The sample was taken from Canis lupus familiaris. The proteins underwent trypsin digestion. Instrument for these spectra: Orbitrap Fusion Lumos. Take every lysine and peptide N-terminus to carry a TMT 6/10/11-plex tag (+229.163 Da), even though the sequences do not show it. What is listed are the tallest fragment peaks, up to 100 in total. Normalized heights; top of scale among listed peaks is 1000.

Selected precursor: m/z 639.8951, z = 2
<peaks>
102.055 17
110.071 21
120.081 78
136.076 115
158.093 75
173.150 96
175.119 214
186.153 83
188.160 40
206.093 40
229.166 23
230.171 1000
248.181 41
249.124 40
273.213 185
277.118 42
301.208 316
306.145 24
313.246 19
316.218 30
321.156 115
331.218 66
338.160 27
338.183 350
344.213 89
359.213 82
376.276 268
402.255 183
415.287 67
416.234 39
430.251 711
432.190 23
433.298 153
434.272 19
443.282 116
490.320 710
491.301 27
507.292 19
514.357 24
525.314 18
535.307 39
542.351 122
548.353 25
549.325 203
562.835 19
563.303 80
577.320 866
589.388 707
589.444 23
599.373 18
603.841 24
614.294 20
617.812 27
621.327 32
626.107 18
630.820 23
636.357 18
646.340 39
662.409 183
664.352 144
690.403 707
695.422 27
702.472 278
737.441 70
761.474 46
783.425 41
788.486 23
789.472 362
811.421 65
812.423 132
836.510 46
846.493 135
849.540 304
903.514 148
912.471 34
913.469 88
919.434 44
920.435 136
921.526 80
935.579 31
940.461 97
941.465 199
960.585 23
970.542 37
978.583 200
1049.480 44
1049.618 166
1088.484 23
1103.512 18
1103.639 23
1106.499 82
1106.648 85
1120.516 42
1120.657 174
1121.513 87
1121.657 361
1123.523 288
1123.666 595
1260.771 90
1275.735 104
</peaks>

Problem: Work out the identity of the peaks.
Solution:
| m/z | ion |
|---|---|
| 102.055 | Imm-E |
| 120.081 | Imm-F |
| 230.171 | cleaved tag |
| 249.124 | internal-EF-CO |
| 273.213 | a(1)+ |
| 277.118 | internal-EF |
| 301.208 | b(1)+ |
| 376.276 | y(1)+ |
| 402.255 | a(2)+ |
| 415.287 | y(2)-H2O+ |
| 430.251 | b(2)+ |
| 433.298 | y(2)+ |
| 490.320 | y(3)+ |
| 549.325 | a(3)+ |
| 577.320 | b(3)+ |
| 589.388 | y(4)+ |
| 662.409 | a(4)+ |
| 690.403 | b(4)+ |
| 702.472 | y(5)+ |
| 761.474 | a(5)+ |
| 789.472 | b(5)+ |
| 846.493 | b(6)+ |
| 849.540 | y(6)+ |
| 903.514 | b(7)+ |
| 978.583 | y(7)+ |

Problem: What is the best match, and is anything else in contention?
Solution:
- AEFIVGGK 99%

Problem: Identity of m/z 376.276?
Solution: The peak at m/z 376.276 is the ion y(1)+, which here means the last residue (K), charge 1+.